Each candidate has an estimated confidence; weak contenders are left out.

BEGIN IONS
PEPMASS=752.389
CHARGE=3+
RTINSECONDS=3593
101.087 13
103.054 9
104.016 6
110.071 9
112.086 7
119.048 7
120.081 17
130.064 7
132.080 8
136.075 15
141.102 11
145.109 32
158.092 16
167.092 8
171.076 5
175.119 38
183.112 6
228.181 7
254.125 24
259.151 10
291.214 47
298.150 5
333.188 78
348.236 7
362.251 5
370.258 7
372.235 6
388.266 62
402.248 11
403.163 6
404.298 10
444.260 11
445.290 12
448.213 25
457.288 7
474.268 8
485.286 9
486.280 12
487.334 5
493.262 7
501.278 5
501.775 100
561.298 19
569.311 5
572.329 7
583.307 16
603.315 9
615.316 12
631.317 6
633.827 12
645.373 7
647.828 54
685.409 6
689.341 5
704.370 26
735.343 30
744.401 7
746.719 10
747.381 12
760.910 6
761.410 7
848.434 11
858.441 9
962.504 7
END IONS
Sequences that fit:
1. (itraq4)-NLNEK(itraq4)DYELLC(pam)LDGTR [0.90]
Share of listed intensity explained: 58%
Bonds covered: 14 of 15
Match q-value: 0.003
Matched peaks: 112.086 = Imm-R-NH3; 136.075 = Imm-Y; 145.109 = whole tag; 158.092 = y1-NH3; 175.119 = y1; 259.151 = b1; 333.188 = y3; 372.235 = b2; 402.248 = int. EK(itraq4); 403.163 = int. C(pam)LD; 444.260 = b5^2+; 448.213 = y4; 486.280 = b3; 493.262 = b6-NH3^2+; 501.775 = b6^2+; 561.298 = y5; 583.307 = b7^2+; 615.316 = b4; 631.317 = int. NEK(itraq4)D; 647.828 = b8^2+; 704.370 = b9^2+; 735.343 = y6; 746.719 = precursor-NH3^3+; 760.910 = b10^2+; 761.410 = b10^2+ iso1; 848.434 = y7

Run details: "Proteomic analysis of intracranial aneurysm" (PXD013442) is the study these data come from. The sample was prepared from Homo sapiens. The sample: material: brain vessel tissue; groups in itraq mix: control and three intracranial aneurysm subgroups (pooled). The peptides result from digestion with trypsin. Spectra were recorded on LTQ Orbitrap using HCD fragmentation.